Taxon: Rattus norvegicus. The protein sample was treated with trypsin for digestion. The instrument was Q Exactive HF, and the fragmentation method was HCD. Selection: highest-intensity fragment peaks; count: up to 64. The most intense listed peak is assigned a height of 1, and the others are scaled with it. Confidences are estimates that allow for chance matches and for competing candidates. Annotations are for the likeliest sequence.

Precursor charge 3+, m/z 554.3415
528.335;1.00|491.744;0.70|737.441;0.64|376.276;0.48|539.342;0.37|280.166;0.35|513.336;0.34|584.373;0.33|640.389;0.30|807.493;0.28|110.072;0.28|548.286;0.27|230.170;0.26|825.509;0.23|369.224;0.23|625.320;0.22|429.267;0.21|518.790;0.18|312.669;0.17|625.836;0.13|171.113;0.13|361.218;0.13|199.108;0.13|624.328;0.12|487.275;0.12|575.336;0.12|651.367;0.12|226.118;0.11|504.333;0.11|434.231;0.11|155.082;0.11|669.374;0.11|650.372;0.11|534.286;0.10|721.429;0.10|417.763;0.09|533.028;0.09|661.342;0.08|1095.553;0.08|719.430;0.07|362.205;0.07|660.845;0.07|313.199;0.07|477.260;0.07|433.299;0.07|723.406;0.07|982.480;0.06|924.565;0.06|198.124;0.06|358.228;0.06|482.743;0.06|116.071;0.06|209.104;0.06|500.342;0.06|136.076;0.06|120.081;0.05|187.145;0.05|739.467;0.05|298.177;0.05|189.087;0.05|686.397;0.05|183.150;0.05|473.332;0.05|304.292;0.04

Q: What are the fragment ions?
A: y_1 +K(+229.16) = 376.276, y_2 +Y = 539.342, y_3 +T = 640.389, y_4 +P = 737.441, y_4 2+ = 369.224, b_1 +(+229.16)-Q = 358.228, b_2 +A = 429.267, b_3 +V = 528.335, b_6 +PIS = 825.509, b_7 +V = 924.565, y_4-H2O = 719.430, b_6-H2O = 807.493, a_3 = 500.342, int PIS-H2O = 280.166, int PIS = 298.177, Imm-Y = 136.076, whole tag = 230.170

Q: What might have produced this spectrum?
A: (+229.16)-QAVPISVPTYK(+229.16) (very high, 99%)

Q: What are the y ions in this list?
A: y1, y2, y3 and y4.

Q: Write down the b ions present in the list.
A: b1, b2, b3, b6 and b7.

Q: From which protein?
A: Sorting nexin-27 (Snx27, Q8K4V4), residues 159 to 169.

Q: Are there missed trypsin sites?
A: None present.